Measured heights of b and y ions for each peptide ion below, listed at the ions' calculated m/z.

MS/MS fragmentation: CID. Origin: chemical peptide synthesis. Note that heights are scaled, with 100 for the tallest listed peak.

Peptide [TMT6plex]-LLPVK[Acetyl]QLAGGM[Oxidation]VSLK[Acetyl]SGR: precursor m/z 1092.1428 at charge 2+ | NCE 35
319.172 3 y3
343.254 44 b1
456.338 100 b2
489.278 18 y4
496.763 2 y9^2
525.274 1 y10^2
553.391 4 b3
560.793 2 y11^2
596.387 2 b9^2
602.362 10 y5
617.335 2 y12^2
624.898 8 b10^2
652.460 21 b4
689.394 25 y6
698.415 4 b11^2
747.949 3 b12^2
766.417 3 y14^2
788.462 14 y7
791.465 8 b13^2
815.951 5 y15^2
822.565 29 b5
848.007 7 b14^2
864.477 14 y16^2
921.019 13 y17^2
933.060 5 b15^2
935.498 7 y8
950.624 38 b6
976.576 4 b16^2
992.519 16 y9
1049.541 52 y10
1063.708 47 b7
1120.578 28 y11
1134.745 43 b8
1191.766 14 b9
1233.662 21 y12
1248.788 11 b10
1361.721 16 y13
1395.823 7 b11
1494.891 7 b12
1531.826 11 y14
1581.924 4 b13
1630.895 4 y15
1695.008 3 b14
1727.947 61 y16
1841.031 11 y17
1865.113 3 b15
1952.145 2 b16

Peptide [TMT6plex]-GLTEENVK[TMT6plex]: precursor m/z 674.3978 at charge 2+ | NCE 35
287.192 37 b1
359.718 7 y4^2
376.276 100 y1
400.276 48 b2
474.764 3 y6^2
475.344 36 y2
501.323 33 b3
531.306 1 y7^2
589.387 87 y3
630.366 81 b4
718.430 78 y4
759.409 77 b5
847.472 48 y5
873.452 68 b6
948.520 87 y6
972.520 95 b7
1061.604 24 y7

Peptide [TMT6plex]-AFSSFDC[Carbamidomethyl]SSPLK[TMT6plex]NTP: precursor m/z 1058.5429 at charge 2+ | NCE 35
301.207 4 b1
448.276 11 b2
535.308 15 b3
616.829 2 y9^2
622.340 8 b4
674.342 2 y10^2
769.408 8 b5
884.435 100 b6
893.466 19 b12^2
898.556 11 y6
908.443 26 y14^2
950.487 6 b13^2
985.588 38 y7
1001.011 8 b14^2
1044.466 15 b7
1072.620 9 y8
1131.498 21 b8
1232.651 49 y9
1347.678 11 y10
1494.746 6 y11
1581.778 6 y12
1668.810 8 y13
1815.878 6 y14